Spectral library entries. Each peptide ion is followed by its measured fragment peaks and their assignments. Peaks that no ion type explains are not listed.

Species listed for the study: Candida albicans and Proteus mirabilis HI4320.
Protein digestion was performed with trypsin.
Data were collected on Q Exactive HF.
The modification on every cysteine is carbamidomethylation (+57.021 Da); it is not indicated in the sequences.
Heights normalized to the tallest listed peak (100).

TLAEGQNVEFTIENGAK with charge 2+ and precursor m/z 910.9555
120.081/3.6(immonium F)  129.066/3.2(int. GA)  129.102/5.7(y1-H2O)  130.087/4.7(y1-NH3)  147.113/8.3(y1)  173.092/8.7(int. AE-CO)  185.128/4.4(int. LA)  186.087/11.2(int. GQ)
186.123/4.3(int. NV-CO)  187.144/100.0(a2)  201.087/22.2(int. AE)  214.118/4.9(int. NV)  215.139/64.5(b2)  218.151/3.9(y2)  243.108/5.5(int. QN)  249.123/3.0(int. FT)
258.108/7.4(int. AEG)  268.165/5.3(b3-H2O)  275.171/12.5(y3)  286.176/19.6(b3)  297.119/8.3(int. EGQ-H2O)  300.130/5.6(int. GQN)  315.129/4.5(int. EGQ)  343.159/4.0(int. NVE)
360.155/5.2(int. EFT-H2O)  372.191/7.3(y4-NH3)  378.164/3.2(int. EFT)  386.166/3.6(int. AEGQ)  389.214/30.6(y4)  399.196/5.1(int. GQNV)  415.220/5.9(b4)  500.251/8.3(y5-H2O)
501.235/6.8(y5-NH3)  518.257/28.8(y5)  631.341/15.6(y6)  697.317/4.1(b7-NH3)  715.363/4.0(y7-NH3)  732.388/21.1(y7)  862.437/3.8(y8-NH3)  879.456/23.4(y8)
990.484/6.0(y9-H2O)  1008.499/29.7(y9)  1107.566/11.8(y10)  1204.586/3.3(y11-NH3)  1221.612/10.2(y11)  1406.691/7.9(y13)
Confidence: 99%

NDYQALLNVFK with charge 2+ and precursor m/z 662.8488
120.081/46.1(immonium F)  129.102/29.2(y1-H2O)  130.087/11.6(y1-NH3)  136.076/100.0(immonium Y)  147.113/23.4(y1)  202.083/28.3(a2)  230.076/36.0(b2)  294.182/23.2(y2)
313.186/7.5(int. QAL)  327.202/7.5(int. LNV)  341.219/16.9(int. LLN)  393.139/18.0(b3)  393.249/9.1(y3)  507.291/11.6(y4)  620.374/11.6(y5)  733.458/9.0(y6)
804.495/35.2(y7)
Confidence: 99%

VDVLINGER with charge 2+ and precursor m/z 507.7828
158.092/28.8(y1-NH3)  159.094/4.6(y1-NH3+i)  172.071/7.6(int. NG)  175.119/73.7(y1)  185.165/28.7(int. VL-CO)  187.107/56.2(a2)  199.180/15.4(int. LI-CO)  213.160/16.5(int. VL)
215.102/88.5(b2)  227.175/8.2(int. LI)  228.135/7.3(int. IN)  286.176/6.8(a3)  304.162/6.2(y2)  314.170/34.3(b3)  328.186/11.0(int. DVL)  344.155/8.7(y3-NH3)
361.184/18.6(y3)  458.198/29.7(y4-NH3)  475.225/61.7(y4)  571.282/7.6(y5-NH3)  588.309/100.0(y5)  701.394/92.6(y6)  800.461/44.5(y7)  915.490/35.2(y8)
Confidence: 99%

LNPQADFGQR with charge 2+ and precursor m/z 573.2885
120.081/14.5(immonium F)  158.092/16.4(y1-NH3)  159.076/4.5(int. AD-CO)  175.119/78.6(y1)  187.071/19.7(int. AD)  198.124/18.6(int. PQ-CO)  200.139/7.0(a2)  211.107/19.6(b2-NH3)
226.118/52.5(int. PQ)  228.134/16.5(b2)  297.155/11.6(int. PQA)  343.171/6.6(y3-NH3)  360.198/17.8(y3)  402.191/4.8(y7-H2O²⁺)  412.182/12.7(int. PQAD)  451.210/7.8(y8-NH3²⁺)
459.726/10.3(y8²⁺)  490.242/7.7(y4-NH3)  507.267/100.0(y4)  622.293/26.3(y5)  693.331/86.7(y6)  804.364/27.7(y7-NH3)  821.388/42.1(y7)  901.414/5.8(y8-NH3)
918.442/62.9(y8)
Confidence: 99%